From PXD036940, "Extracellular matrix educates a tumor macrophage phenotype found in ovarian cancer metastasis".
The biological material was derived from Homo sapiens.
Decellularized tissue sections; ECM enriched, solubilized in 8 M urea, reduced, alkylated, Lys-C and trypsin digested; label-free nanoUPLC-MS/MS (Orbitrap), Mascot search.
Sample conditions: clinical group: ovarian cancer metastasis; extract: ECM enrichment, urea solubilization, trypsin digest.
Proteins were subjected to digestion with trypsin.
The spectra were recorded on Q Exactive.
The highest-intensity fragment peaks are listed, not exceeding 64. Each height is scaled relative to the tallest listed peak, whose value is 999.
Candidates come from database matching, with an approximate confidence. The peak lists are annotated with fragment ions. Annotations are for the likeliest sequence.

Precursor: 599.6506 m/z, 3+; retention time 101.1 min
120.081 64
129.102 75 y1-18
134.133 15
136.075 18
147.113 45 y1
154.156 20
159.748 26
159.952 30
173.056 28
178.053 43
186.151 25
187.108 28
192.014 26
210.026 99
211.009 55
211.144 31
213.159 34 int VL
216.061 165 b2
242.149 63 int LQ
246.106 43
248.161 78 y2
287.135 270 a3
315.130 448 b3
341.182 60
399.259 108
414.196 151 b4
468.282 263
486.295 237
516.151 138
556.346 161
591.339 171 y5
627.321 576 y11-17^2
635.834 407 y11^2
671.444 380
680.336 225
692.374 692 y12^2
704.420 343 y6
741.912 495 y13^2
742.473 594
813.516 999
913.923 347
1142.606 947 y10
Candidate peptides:
1) (carb)-GDVVLQSDHVIETLTK, probability 85%
Mass error: -0.9 ppm | Matched intensity: 55% | Bonds covered: 9 of 15 | Source protein: Unconventional myosin-Ic (MYO1C, O00159) | Position in protein: 990-1005 | Order not shown by the fragments: G1-D2, S7-V10, E12-L14